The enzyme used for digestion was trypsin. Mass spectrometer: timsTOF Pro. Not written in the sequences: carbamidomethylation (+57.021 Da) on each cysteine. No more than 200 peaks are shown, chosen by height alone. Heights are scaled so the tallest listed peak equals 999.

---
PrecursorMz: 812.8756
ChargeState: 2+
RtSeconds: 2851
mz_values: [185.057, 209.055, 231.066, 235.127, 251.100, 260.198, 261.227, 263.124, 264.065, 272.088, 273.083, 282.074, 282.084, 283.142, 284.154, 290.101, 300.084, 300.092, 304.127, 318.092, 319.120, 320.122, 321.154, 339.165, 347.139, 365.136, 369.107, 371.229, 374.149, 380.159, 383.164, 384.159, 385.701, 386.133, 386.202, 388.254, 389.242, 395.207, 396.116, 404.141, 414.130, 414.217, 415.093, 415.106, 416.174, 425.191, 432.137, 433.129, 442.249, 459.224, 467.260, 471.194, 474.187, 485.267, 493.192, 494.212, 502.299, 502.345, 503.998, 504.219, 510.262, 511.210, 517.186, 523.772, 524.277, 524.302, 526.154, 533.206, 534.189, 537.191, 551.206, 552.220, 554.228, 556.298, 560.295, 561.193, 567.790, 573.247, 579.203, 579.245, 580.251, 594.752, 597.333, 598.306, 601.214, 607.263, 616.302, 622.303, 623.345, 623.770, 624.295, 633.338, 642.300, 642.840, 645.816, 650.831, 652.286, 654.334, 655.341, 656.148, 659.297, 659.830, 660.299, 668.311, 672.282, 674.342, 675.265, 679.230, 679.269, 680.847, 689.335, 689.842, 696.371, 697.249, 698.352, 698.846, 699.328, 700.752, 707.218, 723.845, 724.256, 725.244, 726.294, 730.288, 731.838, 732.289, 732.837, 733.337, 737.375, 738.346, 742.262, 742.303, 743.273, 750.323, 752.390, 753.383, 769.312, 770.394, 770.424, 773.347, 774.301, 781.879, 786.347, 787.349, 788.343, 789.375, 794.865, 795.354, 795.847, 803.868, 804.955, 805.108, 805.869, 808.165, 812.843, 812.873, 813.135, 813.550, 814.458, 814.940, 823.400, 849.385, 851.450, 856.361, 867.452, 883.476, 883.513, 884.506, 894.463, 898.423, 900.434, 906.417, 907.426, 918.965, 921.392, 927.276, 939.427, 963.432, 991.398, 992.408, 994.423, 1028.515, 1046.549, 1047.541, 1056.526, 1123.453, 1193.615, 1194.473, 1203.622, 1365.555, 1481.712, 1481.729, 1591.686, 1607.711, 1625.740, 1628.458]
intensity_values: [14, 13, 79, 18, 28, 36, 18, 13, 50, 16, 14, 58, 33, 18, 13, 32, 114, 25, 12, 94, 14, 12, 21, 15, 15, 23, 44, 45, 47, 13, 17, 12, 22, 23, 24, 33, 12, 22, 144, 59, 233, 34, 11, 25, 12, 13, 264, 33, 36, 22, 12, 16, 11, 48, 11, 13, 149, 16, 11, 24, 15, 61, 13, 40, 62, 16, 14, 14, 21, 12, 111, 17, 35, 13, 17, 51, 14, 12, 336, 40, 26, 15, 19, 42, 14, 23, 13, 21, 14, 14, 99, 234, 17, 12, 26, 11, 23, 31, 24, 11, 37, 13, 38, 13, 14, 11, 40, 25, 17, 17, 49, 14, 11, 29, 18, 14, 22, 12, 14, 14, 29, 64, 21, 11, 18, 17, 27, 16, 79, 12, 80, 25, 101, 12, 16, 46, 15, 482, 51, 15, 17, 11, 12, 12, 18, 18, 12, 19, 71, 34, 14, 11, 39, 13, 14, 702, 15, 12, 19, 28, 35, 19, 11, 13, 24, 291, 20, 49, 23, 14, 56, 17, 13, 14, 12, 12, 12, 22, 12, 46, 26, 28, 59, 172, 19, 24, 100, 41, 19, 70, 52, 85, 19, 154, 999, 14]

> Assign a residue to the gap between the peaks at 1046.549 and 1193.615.
It works out to 147.066, which fits phenylalanine (F) (residue mass 147.068).

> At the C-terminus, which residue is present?
K, lysine.

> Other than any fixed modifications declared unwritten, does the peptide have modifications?
Yes, it carries formylation on the N-terminus.

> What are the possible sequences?
(fo)-DSSNFYLHMNQLK (confidence 0.85)

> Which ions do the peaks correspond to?
y2 = 260.198, a3 = 290.101, b3-H2O = 300.084, b3 = 318.092, y3-NH3 = 371.229, int. MNQ = 374.149, y6²⁺ = 385.701, y3 = 388.254, a4 = 404.141, b4-H2O = 414.130, b4-NH3 = 415.106, b4 = 432.137, y7²⁺ = 442.249, y4-NH3 = 485.267, y4 = 502.299, int. HMNQ = 511.210, y8²⁺ = 523.772, a5 = 551.206, b5-H2O = 561.193, b5 = 579.203, y5-NH3 = 616.302, y5 = 633.338, y10-NH3²⁺ = 645.816, y10²⁺ = 654.334, y11-NH3²⁺ = 689.335, y11-NH3²⁺+i = 689.842, b6-H2O = 724.256, b6-NH3 = 725.244, y12-NH3²⁺ = 732.837, y12-NH3²⁺+i = 733.337, b6 = 742.262, y6-NH3 = 753.383, y6 = 770.394, prec-H2O²⁺ = 803.868, prec²⁺ = 812.873, y7 = 883.476, b8 = 992.408, y8 = 1046.549, b9 = 1123.453, y9 = 1193.615, b11 = 1365.555, y12 = 1481.729

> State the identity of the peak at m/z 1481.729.
The annotation at m/z 1481.729 is y12, which stands for the last 12 residues (SSNFYLHMNQLK), charge 1+.